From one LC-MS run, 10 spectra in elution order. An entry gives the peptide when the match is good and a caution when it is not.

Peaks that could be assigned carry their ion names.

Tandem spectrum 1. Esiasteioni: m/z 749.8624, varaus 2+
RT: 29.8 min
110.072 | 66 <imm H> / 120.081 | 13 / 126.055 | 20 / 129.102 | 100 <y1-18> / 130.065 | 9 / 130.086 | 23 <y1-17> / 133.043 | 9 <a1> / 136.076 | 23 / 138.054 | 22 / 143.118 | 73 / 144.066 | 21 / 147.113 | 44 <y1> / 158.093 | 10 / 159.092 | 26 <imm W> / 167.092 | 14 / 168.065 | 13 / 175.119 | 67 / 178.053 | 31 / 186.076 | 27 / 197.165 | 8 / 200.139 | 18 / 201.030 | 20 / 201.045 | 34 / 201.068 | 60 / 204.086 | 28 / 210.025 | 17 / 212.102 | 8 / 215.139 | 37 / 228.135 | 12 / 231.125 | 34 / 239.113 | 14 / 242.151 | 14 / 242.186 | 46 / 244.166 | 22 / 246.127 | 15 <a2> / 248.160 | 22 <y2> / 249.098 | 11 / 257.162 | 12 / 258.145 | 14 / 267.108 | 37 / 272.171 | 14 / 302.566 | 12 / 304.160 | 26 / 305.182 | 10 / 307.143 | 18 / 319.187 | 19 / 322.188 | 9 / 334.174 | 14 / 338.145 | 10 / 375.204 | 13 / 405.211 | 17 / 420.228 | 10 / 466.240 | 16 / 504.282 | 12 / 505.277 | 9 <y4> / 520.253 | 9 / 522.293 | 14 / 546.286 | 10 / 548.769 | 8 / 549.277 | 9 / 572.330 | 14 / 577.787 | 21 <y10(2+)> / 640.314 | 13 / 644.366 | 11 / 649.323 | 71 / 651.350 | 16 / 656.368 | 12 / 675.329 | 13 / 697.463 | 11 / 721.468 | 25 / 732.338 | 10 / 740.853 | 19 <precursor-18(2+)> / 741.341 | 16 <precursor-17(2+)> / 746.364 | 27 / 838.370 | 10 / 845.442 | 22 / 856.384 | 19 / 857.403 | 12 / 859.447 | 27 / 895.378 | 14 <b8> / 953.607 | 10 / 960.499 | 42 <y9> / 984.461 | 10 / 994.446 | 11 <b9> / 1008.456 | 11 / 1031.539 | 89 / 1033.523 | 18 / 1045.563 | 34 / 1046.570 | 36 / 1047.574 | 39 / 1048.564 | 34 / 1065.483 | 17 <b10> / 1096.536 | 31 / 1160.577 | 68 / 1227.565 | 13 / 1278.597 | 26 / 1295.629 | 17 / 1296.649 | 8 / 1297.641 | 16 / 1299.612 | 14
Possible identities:
  C[Carbamidomethyl]LAH[Carbamidomethyl]NGGQVAWTK, 65%
  [Carbamidomethyl]-C[Carbamidomethyl]LAHNGGQVAWTK, 5%
Measured neutral mass: 1497.710 Da

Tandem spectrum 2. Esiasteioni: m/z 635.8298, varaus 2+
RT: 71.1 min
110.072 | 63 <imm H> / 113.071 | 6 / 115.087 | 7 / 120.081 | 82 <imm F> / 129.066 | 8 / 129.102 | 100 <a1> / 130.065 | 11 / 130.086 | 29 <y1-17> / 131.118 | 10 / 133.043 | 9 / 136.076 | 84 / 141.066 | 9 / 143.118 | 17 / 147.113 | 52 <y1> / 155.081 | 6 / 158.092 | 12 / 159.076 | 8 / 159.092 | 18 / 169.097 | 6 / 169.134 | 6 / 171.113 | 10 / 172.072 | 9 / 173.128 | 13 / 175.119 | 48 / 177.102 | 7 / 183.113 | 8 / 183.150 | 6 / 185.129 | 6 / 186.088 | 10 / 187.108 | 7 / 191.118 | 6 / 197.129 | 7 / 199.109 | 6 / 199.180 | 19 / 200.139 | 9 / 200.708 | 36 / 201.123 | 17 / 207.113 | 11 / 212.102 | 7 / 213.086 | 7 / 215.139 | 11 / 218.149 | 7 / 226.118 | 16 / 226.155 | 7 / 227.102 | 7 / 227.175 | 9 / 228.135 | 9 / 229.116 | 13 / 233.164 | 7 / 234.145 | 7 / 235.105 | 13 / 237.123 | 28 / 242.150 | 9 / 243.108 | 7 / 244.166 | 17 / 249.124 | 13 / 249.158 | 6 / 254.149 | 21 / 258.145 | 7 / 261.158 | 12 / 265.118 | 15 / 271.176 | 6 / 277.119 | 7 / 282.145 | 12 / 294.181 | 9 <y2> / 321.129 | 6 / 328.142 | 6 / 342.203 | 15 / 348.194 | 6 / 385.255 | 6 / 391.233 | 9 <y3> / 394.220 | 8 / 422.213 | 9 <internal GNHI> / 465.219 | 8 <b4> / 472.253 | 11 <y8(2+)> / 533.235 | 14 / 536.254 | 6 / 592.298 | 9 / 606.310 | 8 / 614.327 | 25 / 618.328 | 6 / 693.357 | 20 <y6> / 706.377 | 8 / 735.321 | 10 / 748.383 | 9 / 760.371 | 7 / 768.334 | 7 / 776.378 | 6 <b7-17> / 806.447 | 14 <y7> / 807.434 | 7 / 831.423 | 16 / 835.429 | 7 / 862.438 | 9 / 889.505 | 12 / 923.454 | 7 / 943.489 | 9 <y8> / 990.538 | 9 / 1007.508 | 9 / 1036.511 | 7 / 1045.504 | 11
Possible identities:
  [Carbamyl]-LGNHITNSPFK, 65%
Measured neutral mass: 1269.645 Da

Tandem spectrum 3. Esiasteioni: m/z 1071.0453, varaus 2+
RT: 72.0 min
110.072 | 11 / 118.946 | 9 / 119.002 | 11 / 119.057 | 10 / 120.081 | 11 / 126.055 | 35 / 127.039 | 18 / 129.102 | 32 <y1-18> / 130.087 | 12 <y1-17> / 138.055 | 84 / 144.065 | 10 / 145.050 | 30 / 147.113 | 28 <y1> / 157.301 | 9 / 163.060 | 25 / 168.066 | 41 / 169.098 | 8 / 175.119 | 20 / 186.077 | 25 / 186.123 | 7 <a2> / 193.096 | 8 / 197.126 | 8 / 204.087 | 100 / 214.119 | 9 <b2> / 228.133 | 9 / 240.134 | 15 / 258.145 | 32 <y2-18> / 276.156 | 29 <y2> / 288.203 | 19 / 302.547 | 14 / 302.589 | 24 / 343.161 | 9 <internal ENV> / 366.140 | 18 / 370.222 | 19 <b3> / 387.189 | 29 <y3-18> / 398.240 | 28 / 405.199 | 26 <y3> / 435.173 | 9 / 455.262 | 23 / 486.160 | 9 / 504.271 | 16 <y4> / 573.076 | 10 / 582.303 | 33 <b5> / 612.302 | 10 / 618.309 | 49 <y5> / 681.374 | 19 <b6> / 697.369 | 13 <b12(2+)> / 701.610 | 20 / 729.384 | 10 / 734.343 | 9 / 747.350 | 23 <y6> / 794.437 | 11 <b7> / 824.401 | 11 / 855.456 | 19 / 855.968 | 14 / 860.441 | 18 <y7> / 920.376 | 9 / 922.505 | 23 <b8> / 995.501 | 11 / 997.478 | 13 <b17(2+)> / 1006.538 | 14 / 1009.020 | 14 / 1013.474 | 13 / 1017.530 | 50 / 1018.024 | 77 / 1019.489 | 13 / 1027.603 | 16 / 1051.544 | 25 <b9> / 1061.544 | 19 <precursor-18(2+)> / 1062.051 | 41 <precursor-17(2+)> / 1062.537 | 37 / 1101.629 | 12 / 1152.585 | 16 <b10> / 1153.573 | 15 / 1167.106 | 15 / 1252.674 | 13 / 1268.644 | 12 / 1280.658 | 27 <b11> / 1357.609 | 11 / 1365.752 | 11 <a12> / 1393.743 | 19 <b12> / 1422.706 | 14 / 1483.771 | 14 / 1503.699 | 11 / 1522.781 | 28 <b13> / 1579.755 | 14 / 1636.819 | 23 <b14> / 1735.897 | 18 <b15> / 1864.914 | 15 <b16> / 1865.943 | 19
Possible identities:
  VNRPDVLQETQLENVEEK picked at isotope +1, 99%
PTMs: none
Chemical formula: C90H150N26O34
Bonds covered: 15 of 17
From protein: Uncharacterized protein (GEV33_006969, A0A8J6HK50)
Measured neutral mass: 2140.076 Da (M+1 peak)
Residues whose order the peaks leave open: V1-N2, P4-D5

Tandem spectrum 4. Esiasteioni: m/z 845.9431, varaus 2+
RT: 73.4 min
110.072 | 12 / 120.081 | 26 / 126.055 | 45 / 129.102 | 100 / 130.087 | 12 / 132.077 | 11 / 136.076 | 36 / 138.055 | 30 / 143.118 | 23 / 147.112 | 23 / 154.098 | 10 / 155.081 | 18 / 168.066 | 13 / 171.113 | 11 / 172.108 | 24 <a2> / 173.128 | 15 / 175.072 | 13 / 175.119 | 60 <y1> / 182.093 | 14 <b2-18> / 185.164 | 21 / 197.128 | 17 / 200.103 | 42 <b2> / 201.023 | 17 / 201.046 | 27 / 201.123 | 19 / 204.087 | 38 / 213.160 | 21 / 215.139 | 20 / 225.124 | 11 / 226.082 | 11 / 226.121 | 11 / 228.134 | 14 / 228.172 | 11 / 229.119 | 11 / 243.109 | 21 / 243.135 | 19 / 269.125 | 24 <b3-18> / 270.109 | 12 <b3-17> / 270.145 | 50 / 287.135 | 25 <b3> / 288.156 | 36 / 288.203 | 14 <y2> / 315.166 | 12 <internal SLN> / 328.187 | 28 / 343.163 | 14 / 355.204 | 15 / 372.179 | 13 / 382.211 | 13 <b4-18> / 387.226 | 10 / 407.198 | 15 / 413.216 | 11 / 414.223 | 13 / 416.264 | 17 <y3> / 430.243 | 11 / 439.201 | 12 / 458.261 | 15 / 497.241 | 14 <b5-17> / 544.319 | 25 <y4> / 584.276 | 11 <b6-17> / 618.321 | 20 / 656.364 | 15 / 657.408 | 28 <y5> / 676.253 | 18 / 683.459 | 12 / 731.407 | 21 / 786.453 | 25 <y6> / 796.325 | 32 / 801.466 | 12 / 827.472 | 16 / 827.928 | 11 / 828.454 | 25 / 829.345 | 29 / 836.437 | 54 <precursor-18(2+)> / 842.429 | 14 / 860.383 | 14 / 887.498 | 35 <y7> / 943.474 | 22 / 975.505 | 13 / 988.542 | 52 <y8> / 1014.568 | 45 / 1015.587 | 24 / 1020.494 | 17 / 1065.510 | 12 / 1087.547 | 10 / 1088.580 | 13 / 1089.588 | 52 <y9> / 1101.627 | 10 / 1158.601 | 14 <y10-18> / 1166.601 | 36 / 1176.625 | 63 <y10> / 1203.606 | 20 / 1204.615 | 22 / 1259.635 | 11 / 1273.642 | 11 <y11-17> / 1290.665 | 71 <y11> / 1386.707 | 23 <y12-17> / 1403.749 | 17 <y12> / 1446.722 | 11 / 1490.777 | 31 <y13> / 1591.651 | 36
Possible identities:
  QASLNSTTTELQQLR picked at isotope +1, 99%
PTMs: none
Chemical formula: C69H120N22O27
Bonds covered: 13 of 14
From protein: Kinesin heavy chain (GEV33_013863, A0A8J6L295)
Measured neutral mass: 1689.872 Da (M+1 peak)
Residues whose order the peaks leave open: Q1-A2

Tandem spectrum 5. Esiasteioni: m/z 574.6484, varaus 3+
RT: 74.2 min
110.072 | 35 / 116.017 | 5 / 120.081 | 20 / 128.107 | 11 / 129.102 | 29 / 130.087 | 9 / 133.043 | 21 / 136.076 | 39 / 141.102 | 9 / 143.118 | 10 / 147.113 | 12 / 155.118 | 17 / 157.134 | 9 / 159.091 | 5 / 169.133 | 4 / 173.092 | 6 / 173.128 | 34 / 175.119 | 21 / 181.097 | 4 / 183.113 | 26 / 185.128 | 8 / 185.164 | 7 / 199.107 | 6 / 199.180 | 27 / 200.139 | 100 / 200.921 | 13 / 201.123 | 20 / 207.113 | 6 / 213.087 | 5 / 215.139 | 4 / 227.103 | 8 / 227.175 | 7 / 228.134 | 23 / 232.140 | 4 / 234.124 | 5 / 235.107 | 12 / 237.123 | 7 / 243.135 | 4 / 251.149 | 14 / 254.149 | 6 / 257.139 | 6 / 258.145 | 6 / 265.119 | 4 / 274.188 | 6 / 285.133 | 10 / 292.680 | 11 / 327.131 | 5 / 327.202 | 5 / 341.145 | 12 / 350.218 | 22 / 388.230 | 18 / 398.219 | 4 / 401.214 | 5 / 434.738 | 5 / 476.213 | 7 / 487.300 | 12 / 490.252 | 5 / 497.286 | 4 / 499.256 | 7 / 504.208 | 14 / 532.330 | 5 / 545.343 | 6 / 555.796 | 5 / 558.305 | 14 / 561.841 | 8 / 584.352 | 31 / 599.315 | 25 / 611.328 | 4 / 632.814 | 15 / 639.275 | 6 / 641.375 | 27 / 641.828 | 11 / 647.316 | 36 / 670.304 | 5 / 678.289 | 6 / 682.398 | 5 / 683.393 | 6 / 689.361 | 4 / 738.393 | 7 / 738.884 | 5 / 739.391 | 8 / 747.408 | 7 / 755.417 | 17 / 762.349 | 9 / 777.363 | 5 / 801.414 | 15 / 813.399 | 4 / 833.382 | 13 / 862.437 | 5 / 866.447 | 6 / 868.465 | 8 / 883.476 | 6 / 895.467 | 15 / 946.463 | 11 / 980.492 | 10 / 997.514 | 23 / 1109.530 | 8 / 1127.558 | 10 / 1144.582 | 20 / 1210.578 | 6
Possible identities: unknown
Measured neutral mass: 1720.923 Da

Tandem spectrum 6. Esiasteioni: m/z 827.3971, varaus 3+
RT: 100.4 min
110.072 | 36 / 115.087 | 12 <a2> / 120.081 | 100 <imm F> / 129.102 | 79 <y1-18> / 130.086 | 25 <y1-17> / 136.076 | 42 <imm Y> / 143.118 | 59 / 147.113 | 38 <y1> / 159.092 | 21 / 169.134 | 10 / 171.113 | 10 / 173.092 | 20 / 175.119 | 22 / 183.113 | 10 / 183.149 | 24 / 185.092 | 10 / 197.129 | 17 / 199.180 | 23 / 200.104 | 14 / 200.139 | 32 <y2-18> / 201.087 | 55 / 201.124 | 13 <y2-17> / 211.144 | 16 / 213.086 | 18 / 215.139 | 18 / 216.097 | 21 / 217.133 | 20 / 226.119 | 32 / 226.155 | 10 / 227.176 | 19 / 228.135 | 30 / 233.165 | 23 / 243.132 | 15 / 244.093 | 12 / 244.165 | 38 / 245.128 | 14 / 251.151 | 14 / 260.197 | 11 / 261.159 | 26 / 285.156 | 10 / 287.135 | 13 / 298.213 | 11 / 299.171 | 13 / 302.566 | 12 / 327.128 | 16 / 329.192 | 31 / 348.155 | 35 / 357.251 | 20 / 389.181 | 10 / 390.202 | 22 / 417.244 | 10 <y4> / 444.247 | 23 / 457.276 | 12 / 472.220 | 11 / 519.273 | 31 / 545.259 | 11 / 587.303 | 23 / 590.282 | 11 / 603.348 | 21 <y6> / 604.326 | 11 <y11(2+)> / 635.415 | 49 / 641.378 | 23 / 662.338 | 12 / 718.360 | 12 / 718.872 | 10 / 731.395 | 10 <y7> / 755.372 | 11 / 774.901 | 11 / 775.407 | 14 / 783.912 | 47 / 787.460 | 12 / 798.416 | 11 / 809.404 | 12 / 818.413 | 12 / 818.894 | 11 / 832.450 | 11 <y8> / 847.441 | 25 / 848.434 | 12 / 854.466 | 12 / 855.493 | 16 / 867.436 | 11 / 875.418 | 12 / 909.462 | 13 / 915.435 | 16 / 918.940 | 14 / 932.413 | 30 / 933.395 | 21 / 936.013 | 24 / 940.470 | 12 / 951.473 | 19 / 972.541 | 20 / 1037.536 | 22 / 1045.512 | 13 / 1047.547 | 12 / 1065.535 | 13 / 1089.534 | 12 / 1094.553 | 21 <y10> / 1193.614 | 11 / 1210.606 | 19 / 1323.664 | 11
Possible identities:
  AAAQ[Deamidated]VYYADTDTIDFTQSVQAAK picked at isotope +2, 55%
  AAAQVYYADTDTIDFTQSVQAAK picked at isotope +3, 10%
Measured neutral mass: 2479.169 Da (M+2 peak)

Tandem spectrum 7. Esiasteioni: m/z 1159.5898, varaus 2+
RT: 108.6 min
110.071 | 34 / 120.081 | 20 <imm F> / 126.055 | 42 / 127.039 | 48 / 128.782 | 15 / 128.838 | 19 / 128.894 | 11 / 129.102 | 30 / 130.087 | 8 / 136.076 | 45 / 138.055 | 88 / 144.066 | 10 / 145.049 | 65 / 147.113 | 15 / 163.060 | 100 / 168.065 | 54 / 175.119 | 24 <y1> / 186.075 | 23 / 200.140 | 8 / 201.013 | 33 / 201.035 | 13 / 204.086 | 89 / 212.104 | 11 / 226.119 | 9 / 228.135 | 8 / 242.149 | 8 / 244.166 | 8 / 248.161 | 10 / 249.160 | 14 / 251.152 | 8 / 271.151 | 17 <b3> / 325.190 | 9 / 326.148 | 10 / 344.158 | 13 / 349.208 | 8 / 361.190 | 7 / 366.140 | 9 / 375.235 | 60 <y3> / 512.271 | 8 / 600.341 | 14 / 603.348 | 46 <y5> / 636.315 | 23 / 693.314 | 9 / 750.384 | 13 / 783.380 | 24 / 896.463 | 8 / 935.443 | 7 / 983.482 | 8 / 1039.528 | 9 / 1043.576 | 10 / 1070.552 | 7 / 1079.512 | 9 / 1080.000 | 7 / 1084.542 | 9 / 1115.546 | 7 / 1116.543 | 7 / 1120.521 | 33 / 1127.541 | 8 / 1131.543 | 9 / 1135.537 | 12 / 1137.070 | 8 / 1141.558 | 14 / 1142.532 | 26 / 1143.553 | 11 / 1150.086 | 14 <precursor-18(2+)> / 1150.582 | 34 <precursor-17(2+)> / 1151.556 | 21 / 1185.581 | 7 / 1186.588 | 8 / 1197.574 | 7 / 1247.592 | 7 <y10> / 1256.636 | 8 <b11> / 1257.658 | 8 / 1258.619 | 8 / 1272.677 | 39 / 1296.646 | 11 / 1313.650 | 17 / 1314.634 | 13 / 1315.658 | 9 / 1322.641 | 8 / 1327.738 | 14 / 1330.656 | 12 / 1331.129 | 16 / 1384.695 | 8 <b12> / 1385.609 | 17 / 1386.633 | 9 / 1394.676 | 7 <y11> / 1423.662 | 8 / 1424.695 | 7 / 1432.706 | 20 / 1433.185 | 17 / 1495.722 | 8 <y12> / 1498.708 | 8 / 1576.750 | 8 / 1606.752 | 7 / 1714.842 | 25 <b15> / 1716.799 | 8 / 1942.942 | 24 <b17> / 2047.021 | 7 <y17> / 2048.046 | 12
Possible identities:
  GGRPNILNTFWQQSDLDLSR picked at isotope +1, 90%
PTMs: none
Chemical formula: C101H157N31O32
Bonds covered: 9 of 19
From protein: C2H2-type domain-containing protein (GEV33_014143, A0A8J6H666)
Measured neutral mass: 2317.165 Da (M+1 peak)
Residues whose order the peaks leave open: G1-R3, P4-N8, Q13-D15, L16-D17, L18-S19

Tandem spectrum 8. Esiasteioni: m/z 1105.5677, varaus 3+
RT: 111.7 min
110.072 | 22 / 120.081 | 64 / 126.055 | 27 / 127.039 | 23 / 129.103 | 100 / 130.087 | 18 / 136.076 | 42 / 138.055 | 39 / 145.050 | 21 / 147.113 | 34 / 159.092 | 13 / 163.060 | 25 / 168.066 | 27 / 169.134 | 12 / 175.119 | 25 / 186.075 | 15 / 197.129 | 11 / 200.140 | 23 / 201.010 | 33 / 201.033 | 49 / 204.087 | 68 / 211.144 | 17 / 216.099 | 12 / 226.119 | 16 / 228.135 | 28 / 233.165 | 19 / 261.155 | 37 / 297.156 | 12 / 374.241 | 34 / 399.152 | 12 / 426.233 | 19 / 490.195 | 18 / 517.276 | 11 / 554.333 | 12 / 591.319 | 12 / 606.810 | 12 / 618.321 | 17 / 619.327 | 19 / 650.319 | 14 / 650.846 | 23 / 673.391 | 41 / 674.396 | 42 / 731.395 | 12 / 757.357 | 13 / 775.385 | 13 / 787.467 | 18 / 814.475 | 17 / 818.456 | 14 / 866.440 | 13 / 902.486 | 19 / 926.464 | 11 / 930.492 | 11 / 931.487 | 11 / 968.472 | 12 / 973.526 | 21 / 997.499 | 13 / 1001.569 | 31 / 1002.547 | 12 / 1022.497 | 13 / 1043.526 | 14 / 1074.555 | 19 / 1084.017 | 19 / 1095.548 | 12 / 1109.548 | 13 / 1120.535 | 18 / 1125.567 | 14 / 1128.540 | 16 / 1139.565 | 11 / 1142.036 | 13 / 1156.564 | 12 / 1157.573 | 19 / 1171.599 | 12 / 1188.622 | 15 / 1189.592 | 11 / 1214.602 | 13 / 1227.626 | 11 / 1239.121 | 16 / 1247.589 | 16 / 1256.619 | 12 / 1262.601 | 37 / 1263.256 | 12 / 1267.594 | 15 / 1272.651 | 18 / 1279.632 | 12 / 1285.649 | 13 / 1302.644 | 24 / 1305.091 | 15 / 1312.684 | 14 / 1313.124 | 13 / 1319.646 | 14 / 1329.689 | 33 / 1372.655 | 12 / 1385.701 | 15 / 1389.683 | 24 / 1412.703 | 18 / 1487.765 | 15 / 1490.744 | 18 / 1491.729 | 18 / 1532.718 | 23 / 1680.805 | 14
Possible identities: not identified
Measured neutral mass: 3313.681 Da

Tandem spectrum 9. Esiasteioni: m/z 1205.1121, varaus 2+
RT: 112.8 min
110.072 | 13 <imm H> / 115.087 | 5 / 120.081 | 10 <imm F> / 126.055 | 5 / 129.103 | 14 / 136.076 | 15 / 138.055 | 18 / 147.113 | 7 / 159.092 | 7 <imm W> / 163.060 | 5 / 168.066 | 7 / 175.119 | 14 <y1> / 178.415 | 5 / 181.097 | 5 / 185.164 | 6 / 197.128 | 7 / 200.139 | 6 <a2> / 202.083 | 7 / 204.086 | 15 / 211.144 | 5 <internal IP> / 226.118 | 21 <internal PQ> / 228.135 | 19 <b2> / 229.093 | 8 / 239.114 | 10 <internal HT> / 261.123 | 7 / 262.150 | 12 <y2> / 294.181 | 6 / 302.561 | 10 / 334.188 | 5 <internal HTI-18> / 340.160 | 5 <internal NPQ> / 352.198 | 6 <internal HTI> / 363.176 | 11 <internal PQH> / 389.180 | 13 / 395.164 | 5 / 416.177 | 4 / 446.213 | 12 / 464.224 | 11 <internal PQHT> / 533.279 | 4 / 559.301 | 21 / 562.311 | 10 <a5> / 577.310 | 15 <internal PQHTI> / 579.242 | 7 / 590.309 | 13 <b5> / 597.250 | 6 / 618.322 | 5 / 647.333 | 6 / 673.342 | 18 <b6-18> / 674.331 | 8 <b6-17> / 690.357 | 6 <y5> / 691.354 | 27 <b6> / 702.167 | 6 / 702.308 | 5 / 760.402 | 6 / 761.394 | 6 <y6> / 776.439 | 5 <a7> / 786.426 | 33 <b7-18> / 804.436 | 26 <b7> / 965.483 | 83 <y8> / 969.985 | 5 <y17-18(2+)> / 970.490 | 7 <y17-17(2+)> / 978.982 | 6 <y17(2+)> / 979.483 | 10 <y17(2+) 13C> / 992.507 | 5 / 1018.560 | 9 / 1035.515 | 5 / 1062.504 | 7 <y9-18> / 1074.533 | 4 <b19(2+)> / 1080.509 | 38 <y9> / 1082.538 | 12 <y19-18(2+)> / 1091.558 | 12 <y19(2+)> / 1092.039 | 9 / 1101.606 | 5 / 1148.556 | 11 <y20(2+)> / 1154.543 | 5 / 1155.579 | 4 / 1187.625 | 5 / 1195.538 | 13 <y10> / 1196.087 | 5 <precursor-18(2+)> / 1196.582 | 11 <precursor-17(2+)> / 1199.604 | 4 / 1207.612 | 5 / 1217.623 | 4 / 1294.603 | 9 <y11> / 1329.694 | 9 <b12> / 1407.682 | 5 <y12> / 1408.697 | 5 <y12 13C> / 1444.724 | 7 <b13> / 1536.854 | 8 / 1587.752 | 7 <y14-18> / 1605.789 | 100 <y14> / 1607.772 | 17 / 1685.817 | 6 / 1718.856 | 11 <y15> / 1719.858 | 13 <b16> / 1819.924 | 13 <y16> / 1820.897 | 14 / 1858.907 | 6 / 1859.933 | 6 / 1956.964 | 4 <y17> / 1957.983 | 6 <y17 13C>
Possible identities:
  INPQHTIPTLVDN[Deamidated]GFALWESR, 99%
PTMs: deamidation on N13
Chemical formula: C109H165N29O33
Bonds covered: 15 of 20
From protein: Glutathione S-transferase delta (GSTd1, A0A077CXE3)
Measured neutral mass: 2408.210 Da
Residues whose order the peaks leave open: P3-Q4, P8-T9, G14-F15, L17-E19

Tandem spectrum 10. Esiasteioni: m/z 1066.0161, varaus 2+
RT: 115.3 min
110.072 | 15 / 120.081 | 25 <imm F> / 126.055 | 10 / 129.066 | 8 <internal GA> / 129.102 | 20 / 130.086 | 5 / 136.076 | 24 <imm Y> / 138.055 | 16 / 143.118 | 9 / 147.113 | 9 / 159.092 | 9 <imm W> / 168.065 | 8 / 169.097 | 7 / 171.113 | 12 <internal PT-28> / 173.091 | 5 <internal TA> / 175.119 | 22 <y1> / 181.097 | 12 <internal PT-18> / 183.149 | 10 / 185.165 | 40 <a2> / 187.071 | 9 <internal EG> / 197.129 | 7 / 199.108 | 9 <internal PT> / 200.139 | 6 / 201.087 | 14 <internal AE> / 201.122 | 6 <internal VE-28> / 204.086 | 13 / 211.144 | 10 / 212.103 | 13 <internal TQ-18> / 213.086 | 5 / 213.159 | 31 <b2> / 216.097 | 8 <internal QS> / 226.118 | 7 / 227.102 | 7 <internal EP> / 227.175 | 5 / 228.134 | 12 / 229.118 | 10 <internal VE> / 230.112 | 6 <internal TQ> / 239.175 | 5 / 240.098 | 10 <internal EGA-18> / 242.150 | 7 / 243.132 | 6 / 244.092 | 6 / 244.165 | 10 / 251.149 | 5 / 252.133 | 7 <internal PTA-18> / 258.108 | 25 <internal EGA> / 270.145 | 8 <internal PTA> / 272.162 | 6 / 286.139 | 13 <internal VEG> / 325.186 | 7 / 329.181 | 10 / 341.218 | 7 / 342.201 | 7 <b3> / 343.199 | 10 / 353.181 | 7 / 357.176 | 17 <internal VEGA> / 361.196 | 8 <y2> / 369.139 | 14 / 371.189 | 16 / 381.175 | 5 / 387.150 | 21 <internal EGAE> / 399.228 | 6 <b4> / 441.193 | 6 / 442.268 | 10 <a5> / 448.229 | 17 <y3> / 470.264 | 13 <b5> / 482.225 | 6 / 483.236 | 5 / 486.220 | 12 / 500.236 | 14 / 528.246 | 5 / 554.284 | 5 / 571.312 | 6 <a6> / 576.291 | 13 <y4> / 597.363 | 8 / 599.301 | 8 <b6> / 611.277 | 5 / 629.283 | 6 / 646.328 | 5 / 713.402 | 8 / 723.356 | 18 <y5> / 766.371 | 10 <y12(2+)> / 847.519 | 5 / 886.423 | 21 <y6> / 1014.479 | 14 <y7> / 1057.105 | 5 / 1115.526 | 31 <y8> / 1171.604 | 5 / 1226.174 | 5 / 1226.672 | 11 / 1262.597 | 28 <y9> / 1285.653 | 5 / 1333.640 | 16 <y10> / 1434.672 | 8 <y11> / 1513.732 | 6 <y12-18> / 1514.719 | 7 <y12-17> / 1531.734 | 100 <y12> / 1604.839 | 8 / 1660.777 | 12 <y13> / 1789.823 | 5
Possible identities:
  IVEGAEPTAFTQYFQSWR picked at isotope +1, 99%
PTMs: none
Chemical formula: C99H140N24O29
Bonds covered: 16 of 17
From protein: Uncharacterized protein (GEV33_005879, A0A8J6HLK9)
Measured neutral mass: 2130.018 Da (M+1 peak)
Residues whose order the peaks leave open: I1-V2

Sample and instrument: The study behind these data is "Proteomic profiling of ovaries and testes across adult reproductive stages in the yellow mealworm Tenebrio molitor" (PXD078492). Derived from Tenebrio molitor. Recorded for this sample: material: ovary; time: 1 days post-eclosion. enzyme=trypsin. The mass spectrometer used was Q Exactive HF, with HCD as the fragmentation method.